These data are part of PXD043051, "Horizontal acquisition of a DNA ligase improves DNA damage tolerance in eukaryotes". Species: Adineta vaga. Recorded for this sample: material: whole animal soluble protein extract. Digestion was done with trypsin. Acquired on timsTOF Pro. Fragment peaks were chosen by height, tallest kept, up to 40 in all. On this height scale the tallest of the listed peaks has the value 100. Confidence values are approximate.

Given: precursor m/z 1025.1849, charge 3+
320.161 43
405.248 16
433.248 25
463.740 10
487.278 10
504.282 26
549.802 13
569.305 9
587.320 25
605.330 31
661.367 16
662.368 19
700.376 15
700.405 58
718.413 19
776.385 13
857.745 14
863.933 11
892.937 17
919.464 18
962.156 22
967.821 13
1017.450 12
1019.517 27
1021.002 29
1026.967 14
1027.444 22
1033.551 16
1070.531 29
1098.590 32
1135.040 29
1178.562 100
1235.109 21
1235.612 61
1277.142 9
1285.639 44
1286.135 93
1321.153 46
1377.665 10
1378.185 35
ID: no reliable match
Precursor neutral mass: 3072.533 Da